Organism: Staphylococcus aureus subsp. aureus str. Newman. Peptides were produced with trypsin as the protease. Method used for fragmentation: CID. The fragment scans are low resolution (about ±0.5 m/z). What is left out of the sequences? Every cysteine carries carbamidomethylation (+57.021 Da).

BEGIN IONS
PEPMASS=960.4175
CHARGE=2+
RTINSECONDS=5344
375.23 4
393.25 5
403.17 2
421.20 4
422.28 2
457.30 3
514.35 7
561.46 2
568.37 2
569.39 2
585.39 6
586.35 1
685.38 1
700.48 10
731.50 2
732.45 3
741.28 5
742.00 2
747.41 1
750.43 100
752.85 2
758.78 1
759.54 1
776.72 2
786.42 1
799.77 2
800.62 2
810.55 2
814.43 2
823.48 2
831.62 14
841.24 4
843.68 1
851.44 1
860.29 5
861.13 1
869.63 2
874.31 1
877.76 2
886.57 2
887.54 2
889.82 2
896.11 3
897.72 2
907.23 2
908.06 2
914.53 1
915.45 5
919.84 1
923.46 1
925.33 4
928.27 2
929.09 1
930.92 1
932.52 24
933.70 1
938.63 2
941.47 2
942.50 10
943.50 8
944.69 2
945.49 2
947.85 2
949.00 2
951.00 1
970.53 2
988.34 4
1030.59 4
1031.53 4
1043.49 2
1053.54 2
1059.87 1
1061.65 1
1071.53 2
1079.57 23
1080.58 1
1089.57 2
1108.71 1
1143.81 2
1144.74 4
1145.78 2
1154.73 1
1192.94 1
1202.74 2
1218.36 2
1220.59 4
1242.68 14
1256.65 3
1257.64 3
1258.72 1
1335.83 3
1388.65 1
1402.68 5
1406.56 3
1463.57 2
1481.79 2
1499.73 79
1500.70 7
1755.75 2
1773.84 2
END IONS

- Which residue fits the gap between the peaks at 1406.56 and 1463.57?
  The observed gap, 57.01, agrees with the residue mass of glycine (G), 57.02.

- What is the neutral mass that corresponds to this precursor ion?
  First m/z − 1.00728, then × 2: 1918.820 Da.

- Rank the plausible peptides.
  EAGYPCYFTMDAGPNVK (confidence 99%)

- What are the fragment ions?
  a4 at 393.25 | b4 at 421.20 | y4 at 457.30 | y5 at 514.35 | y6 at 585.39 | y6 iso1 at 586.35 | y7 at 700.48 | y13^2 at 750.43 | y8-NH3 at 814.43 | y8 at 831.62 | b7 at 841.24 | y16^2 at 896.11 | y9-NH3 at 915.45 | y9 at 932.52 | y9 iso1 at 933.70 | b8 at 988.34 | y10 at 1079.57 | y10 iso1 at 1080.58 | b9 at 1089.57 | b10 at 1220.59 | y11 at 1242.68 | y12 at 1402.68 | b12 at 1406.56 | b13 at 1463.57 | y13 at 1499.73 | y13 iso1 at 1500.70

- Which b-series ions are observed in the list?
  b4, b7, b8, b9, b10, b12 and b13.

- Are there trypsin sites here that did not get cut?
  None.

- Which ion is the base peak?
  m/z 750.43 corresponds to y13^2, i.e. the last 13 residues (PCYFTMDAGPNVK), charge 2+.